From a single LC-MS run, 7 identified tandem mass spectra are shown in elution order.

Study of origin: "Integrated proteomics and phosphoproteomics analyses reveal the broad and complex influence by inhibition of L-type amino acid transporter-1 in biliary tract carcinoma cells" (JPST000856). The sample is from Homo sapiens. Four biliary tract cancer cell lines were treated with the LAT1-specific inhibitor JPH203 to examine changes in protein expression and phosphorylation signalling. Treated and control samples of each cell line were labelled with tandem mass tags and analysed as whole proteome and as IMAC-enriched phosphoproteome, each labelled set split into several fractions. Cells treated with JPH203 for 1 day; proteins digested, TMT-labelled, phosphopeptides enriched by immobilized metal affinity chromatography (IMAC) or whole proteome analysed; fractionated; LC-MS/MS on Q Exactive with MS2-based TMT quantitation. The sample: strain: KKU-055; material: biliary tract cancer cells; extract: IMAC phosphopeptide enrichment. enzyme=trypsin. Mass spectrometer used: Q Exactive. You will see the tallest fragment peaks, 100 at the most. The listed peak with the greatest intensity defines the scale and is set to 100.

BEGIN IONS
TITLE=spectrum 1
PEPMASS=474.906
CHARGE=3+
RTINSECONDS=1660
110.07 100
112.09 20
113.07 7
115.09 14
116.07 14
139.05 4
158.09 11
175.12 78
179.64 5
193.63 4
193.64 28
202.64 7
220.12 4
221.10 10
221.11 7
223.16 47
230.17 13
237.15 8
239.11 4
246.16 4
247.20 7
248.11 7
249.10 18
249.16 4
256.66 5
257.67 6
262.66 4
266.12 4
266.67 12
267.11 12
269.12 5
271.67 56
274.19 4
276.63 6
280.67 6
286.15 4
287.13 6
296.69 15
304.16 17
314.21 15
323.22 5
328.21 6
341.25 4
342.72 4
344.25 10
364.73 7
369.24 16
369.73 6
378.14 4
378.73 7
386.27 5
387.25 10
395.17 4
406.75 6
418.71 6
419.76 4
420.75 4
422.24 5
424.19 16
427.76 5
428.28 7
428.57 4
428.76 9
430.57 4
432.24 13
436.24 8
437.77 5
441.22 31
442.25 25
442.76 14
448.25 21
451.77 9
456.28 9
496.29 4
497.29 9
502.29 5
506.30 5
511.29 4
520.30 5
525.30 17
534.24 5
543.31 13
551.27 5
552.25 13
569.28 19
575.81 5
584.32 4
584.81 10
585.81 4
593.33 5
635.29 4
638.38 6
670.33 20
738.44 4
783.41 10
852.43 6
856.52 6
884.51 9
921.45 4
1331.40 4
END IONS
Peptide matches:
#1 [TMT6plex]-RSS[Phospho]LTQHER (prob. 99%)
Fragment annotation: 110.07 [imm. H]; 112.09 [imm. R-NH3]; 158.09 [y1-NH3]; 175.12 [y1]; 193.64 [b1^2]; 221.11 [y3^2]; 230.17 [intact tag]; 237.15 [b2^2]; 239.11 [internal HE-CO]; 249.10 [internal HE-H2O]; 266.12 [internal QH]; 267.11 [internal HE]; 271.67 [b3-H3PO4^2]; 276.63 [y4-NH3^2]; 286.15 [y2-H2O]; 287.13 [y2-NH3]; 304.16 [y2]; 328.21 [b4-H3PO4^2]; 378.73 [b5-H3PO4^2]; 386.27 [b1]; 395.17 [internal QHE]; 418.71 [b5-H2O^2]; 424.19 [y3-NH3]; 441.22 [y3]; 442.25 [parent-H3PO4^3]; 442.76 [b6-H3PO4^2]; 456.28 [b2-NH3]; 511.29 [b7-H3PO4^2]; 551.27 [y4-H2O]; 552.25 [y4-NH3]; 569.28 [y4]; 575.81 [b8-H3PO4^2]; 670.33 [y5]; 783.41 [y6]; 852.43 [y7-H3PO4]; 884.51 [b6-H3PO4]

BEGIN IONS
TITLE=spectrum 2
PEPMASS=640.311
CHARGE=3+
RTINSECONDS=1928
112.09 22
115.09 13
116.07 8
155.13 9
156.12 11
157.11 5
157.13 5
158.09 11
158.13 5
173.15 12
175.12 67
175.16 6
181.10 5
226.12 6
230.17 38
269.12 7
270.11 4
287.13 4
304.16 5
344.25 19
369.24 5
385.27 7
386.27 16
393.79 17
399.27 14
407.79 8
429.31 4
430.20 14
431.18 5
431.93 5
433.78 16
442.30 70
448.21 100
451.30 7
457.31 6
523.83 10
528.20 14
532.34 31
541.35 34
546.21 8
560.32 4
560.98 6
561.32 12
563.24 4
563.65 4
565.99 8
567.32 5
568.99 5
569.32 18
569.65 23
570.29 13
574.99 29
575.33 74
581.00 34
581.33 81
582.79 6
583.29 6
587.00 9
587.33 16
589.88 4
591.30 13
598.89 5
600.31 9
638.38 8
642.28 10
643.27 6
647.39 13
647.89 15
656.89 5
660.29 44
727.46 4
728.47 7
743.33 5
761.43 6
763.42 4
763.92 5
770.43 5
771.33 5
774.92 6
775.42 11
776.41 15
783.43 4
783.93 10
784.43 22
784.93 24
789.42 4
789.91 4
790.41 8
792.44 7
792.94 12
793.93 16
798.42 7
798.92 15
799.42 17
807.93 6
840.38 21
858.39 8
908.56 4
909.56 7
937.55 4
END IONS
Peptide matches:
#1 [TMT6plex]-RAK[TMT6plex]S[Phospho]PT[Phospho]PDGSER (prob. 99%)
Fragment annotation: 112.09 [imm. R-NH3]; 157.11 [y1-H2O]; 158.09 [y1-NH3]; 175.12 [y1]; 230.17 [intact tag]; 270.11 [internal PDG]; 287.13 [y2-NH3]; 304.16 [y2]; 386.27 [b1]; 399.27 [b3-NH3^2]; 407.79 [b3^2]; 430.20 [y4-H2O]; 431.18 [y4-NH3]; 442.30 [b4-H3PO4^2]; 448.21 [y4]; 457.31 [b2]; 546.21 [y5-NH3]; 563.24 [y5]; 581.33 [b6-H3PO4^2]; 642.28 [y6-H2O]; 643.27 [y6-NH3]; 660.29 [y6]; 743.33 [y7-H3PO4]; 840.38 [y8-H3PO4]

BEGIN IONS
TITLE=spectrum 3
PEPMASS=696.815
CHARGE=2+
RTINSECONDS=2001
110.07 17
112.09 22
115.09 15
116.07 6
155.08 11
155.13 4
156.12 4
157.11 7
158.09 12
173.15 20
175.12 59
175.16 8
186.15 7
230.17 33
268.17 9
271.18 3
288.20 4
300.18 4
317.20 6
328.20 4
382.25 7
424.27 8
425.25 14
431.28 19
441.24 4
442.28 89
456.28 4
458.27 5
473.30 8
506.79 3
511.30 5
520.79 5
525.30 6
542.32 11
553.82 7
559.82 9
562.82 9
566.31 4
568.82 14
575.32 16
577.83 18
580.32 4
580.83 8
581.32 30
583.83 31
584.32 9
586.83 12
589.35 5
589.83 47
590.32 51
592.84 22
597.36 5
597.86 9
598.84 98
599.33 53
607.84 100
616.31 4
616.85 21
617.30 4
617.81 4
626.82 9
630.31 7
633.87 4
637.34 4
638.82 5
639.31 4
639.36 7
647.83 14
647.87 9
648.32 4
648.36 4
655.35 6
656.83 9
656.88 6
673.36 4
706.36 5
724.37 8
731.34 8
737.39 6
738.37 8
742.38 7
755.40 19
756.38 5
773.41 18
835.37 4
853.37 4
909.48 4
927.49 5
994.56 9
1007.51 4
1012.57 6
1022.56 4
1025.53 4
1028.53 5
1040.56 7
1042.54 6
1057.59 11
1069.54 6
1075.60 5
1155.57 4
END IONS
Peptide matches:
#1 [TMT6plex]-SRS[Phospho]GSS[Phospho]PGLR (prob. 95%)
Fragment annotation: 112.09 [imm. R-NH3]; 157.11 [y1-H2O]; 158.09 [y1-NH3]; 175.12 [y1]; 230.17 [intact tag]; 271.18 [y2-NH3]; 288.20 [y2]; 317.20 [b1]; 328.20 [y3-NH3]; 424.27 [y4-H2O]; 425.25 [y4-NH3]; 442.28 [y4]; 456.28 [b2-NH3]; 473.30 [b2]; 511.30 [y5-H3PO4]; 542.32 [b3-H3PO4]; 647.83 [parent-H3PO4^2]; 655.35 [y7-H3PO4]; 853.37 [b6-H3PO4]

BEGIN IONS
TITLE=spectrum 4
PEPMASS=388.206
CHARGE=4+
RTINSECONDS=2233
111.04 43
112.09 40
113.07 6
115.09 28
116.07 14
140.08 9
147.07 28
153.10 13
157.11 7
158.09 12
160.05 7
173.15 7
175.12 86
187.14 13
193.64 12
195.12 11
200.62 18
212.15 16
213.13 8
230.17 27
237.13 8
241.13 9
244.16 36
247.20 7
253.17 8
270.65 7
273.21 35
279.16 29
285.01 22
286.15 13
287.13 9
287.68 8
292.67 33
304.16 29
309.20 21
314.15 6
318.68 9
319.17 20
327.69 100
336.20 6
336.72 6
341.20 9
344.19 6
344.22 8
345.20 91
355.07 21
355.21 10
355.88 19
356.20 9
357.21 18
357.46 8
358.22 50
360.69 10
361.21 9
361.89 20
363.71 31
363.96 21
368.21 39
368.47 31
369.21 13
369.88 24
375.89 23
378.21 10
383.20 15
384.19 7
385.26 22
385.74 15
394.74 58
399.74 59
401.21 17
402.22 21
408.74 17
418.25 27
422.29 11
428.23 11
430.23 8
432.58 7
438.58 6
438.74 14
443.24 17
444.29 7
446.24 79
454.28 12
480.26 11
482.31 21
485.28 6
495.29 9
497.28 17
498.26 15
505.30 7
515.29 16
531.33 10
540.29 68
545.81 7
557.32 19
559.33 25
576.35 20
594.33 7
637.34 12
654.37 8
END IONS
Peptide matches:
#1 [TMT6plex]-DTLRT[Phospho]PPRER (prob. 99%)
Fragment annotation: 112.09 [imm. R-NH3]; 157.11 [y1-H2O]; 158.09 [y1-NH3]; 175.12 [y1]; 230.17 [intact tag]; 270.65 [y4-NH3^2]; 279.16 [y4^2]; 286.15 [y2-H2O]; 287.13 [y2-NH3]; 304.16 [y2]; 318.68 [y5-H2O^2]; 319.17 [y5-NH3^2]; 327.69 [y5^2]; 345.20 [b1]; 358.22 [b4^2]; 363.71 [parent-H3PO4^4]; 363.96 [parent-H3PO4^4 13C]; 369.21 [y6-H3PO4^2]; 383.20 [internal PRE]; 399.74 [b5-H3PO4^2]; 418.25 [a2]; 428.23 [b2-H2O]; 443.24 [y3-NH3]; 446.24 [b2]; 480.26 [internal PPRE]; 531.33 [a3]; 540.29 [y4-NH3]; 557.32 [y4]; 559.33 [b3]; 637.34 [y5-NH3]; 654.37 [y5]

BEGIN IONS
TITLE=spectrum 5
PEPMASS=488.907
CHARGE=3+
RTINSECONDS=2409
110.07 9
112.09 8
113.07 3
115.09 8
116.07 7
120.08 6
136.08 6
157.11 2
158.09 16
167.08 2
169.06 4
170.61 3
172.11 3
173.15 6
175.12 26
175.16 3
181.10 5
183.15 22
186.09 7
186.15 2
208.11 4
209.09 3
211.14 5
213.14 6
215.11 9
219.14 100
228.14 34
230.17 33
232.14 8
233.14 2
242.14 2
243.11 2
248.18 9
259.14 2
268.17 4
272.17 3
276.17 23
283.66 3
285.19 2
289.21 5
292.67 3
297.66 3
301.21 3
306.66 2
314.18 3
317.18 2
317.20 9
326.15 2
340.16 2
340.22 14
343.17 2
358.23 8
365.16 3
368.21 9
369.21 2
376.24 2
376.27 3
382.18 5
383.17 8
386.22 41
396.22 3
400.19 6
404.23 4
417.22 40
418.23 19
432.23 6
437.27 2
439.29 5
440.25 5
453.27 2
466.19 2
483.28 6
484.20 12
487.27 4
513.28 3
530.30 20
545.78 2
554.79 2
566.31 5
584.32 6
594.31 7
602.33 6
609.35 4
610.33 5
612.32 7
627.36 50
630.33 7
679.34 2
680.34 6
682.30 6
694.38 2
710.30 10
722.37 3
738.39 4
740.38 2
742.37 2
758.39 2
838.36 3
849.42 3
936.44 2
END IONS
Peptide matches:
#1 [TMT6plex]-SS[Phospho]PEQPIGQGR (prob. 98%)
Fragment annotation: 112.09 [imm. R-NH3]; 157.11 [y1-H2O]; 158.09 [y1-NH3]; 175.12 [y1]; 215.11 [y2-NH3]; 230.17 [intact tag]; 232.14 [y2]; 243.11 [internal GQG]; 268.17 [internal PIG]; 289.21 [a1]; 314.18 [y6^2]; 317.20 [b1]; 343.17 [y3-NH3]; 386.22 [b2-H3PO4]; 396.22 [internal QPIG]; 400.19 [y4-NH3]; 417.22 [y4]; 466.19 [b2-H2O]; 483.28 [b3-H3PO4]; 484.20 [b2]; 513.28 [y5-NH3]; 530.30 [y5]; 610.33 [y6-NH3]; 612.32 [b4-H3PO4]; 627.36 [y6]; 682.30 [a4]; 710.30 [b4]; 738.39 [y7-NH3]; 740.38 [b5-H3PO4]; 838.36 [b5]

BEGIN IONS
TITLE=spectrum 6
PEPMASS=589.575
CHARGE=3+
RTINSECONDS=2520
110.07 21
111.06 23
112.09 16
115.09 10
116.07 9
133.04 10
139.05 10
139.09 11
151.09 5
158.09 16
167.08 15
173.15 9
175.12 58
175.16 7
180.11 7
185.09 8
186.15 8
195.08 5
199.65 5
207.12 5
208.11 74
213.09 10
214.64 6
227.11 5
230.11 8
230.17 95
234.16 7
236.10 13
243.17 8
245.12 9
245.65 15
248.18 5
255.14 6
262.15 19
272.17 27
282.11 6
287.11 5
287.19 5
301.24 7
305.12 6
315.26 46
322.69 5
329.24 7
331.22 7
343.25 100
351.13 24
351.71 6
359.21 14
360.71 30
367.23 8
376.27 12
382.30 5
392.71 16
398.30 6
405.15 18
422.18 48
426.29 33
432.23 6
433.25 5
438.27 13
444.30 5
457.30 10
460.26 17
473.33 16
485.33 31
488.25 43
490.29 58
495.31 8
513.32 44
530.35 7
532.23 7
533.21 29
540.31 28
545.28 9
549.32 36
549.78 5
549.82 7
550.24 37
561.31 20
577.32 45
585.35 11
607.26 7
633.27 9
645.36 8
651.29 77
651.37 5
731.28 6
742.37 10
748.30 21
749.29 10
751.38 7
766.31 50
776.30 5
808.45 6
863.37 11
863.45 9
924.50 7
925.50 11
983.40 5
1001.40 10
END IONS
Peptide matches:
#1 [TMT6plex]-IM[Oxidation]SC[Carbamidomethyl]S[Phospho]PDTQC[Carbamidomethyl]SR (prob. 98%)
Fragment annotation: 112.09 [imm. R-NH3]; 133.04 [imm. C(cam)]; 158.09 [y1-NH3]; 175.12 [y1]; 185.09 [internal PD-CO]; 213.09 [internal PD]; 230.11 [internal TQ]; 230.17 [intact tag]; 245.12 [y2-NH3]; 262.15 [y2]; 315.26 [a1]; 343.25 [b1]; 405.15 [y3-NH3]; 422.18 [y3]; 426.29 [b2-CH4SO]; 490.29 [b2]; 513.32 [b3-CH4SO]; 532.23 [y4-H2O]; 533.21 [y4-NH3]; 549.32 [a3]; 550.24 [y4]; 577.32 [b3]; 633.27 [y5-H2O]; 651.29 [y5]; 748.30 [y6-H2O]; 749.29 [y6-NH3]; 766.31 [y6]; 863.37 [y7]; 1001.40 [b6]

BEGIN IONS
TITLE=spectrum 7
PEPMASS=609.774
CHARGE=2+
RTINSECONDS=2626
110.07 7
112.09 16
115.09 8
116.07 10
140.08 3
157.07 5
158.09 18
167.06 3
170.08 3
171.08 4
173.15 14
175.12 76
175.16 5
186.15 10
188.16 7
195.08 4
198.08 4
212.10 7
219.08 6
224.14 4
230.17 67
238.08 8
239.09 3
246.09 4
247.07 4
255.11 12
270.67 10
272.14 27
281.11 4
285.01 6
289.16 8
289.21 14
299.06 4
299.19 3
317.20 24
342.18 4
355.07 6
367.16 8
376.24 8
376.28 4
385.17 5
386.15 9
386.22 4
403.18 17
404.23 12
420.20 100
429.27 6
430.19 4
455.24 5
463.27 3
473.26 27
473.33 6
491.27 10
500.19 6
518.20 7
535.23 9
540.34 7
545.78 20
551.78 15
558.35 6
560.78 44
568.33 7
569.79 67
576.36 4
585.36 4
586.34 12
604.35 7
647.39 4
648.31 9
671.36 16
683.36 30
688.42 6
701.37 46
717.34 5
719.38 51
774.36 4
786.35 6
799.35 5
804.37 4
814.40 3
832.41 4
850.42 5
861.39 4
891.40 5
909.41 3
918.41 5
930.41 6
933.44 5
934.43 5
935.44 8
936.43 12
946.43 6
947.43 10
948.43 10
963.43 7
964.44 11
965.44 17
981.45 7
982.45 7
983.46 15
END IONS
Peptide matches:
#1 [TMT6plex]-SSS[Phospho]LDMNR (prob. 98%)
Fragment annotation: 112.09 [imm. R-NH3]; 158.09 [y1-NH3]; 175.12 [y1]; 230.17 [intact tag]; 272.14 [y2-NH3]; 289.16 [y2]; 289.21 [a1]; 317.20 [b1]; 376.24 [a2]; 386.22 [b2-H2O]; 403.18 [y3-NH3]; 404.23 [b2]; 420.20 [y3]; 473.26 [b3-H3PO4]; 518.20 [y4-NH3]; 535.23 [y4]; 560.78 [parent-H3PO4^2]; 586.34 [b4-H3PO4]; 648.31 [y5]; 701.37 [b5-H3PO4]; 717.34 [y6-H3PO4]; 799.35 [b5]; 804.37 [y7-H3PO4]; 832.41 [b6-H3PO4]